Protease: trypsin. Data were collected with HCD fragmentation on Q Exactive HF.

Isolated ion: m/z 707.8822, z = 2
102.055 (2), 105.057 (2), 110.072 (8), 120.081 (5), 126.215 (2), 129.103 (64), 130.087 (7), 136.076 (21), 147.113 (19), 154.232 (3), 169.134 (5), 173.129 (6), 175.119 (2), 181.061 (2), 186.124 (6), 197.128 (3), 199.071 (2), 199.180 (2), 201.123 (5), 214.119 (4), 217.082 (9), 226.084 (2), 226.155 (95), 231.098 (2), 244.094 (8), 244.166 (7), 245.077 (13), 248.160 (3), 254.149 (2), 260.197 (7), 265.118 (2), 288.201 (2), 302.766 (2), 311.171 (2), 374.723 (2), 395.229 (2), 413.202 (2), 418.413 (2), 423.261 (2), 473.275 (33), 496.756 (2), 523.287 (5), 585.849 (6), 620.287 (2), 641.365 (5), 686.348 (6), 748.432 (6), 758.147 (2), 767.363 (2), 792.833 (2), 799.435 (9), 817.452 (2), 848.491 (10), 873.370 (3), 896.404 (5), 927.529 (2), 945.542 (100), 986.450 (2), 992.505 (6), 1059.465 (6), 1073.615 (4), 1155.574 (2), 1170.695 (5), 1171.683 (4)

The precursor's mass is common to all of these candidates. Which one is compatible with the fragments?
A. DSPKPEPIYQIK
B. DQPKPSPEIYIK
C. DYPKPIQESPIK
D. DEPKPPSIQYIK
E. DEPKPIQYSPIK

D, sequence DEPKPPSIQYIK. Matched b and y ions per candidate: 3 for A, 8 for B, 3 for C, 12 for D and 10 for E.

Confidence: 99%
Fragment ions: 945.542 is y8; 226.155 is int(PK); 129.103 is y1-H2O; 473.275 is y8++; 136.076 is imm. Y; 147.113 is y1; 245.077 is b2; 848.491 is y7; 217.082 is a2; 130.087 is y1-NH3; 260.197 is y2; 173.129 is int(SI-CO); 686.348 is int(PPSIQY); 585.849 is y10++; 992.505 is b9; 523.287 is int(PPSIQ); 641.365 is y11-H2O++; 1170.695 is y10; 201.123 is int(SI); 927.529 is y8-H2O; 423.261 is y3; 102.055 is imm. E; 496.756 is b9++; 1155.574 is b10; 395.229 is int(PPSI)